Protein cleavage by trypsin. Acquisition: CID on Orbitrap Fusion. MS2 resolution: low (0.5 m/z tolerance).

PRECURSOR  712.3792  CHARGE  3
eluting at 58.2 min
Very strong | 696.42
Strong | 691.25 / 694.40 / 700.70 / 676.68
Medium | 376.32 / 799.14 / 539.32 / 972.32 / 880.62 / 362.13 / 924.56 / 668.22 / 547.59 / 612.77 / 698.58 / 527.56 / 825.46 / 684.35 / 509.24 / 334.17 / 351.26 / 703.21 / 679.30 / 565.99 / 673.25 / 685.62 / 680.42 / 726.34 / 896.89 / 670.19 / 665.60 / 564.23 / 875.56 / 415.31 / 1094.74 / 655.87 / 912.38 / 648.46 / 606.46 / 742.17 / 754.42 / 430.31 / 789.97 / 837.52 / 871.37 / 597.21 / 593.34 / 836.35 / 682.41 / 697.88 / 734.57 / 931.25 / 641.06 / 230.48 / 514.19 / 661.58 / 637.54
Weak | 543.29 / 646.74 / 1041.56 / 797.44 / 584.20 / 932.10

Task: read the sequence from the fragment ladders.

The 3+ precursor at m/z 712.3792 corresponds to a neutral mass of 2134.116 Da.

y ladder as read from the C-terminus, with water plus a proton (19.018) as the base:
y1 376.32: +357.30 = K(+229.16)
y2 539.32: +163.00 = Y
y4 797.44: +258.12 = possibly E + E
y5 912.38: +114.94 = D
y6 1041.56: +129.18 = E
What is left from the last y ion to MH+: 1093.56 = a gap (residues unknown)

For the b series, read from the N-terminus and start from a proton (1.007):
b2 415.31: +414.30 = a gap that fits A + N, or G + Q, after taking off the terminal +229.16 (order open)
b? 726.34: +311.03 = a gap (residues unknown)
b? 825.46: +99.12 = V
b? 924.56: +99.10 = V
b? 1094.74: +170.18 = a gap that fits A + V, or G + L/I (order open)

What the steps support is [414.30 Da][311.03 Da]VV[170.18 Da]ED[258.12 Da]YK(tmt); they leave the rest open.

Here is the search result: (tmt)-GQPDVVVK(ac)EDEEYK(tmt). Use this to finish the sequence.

(tmt)-GQ weighs 414.243, for the gap of 414.30.
PDV weighs 311.148, for the gap of 311.03.
K(ac) weighs 170.106, for the gap of 170.18.
EE weighs 258.085, for the gap of 258.12.
Its calculated mass is 2134.120 Da, and the precursor gives 2134.116.

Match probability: 99%
Annotated peaks:
376.32  y1
415.31  b2
539.32  y2
606.46  y7²⁺
612.77  b9²⁺
655.87  y8²⁺
670.19  b10²⁺
696.42  y9-H2O²⁺
726.34  b5
734.57  b11²⁺
789.97  b12-H2O²⁺
797.44  y4
799.14  b12²⁺
825.46  b6
880.62  b13²⁺
912.38  y5
924.56  b7
1041.56  y6
1094.74  b8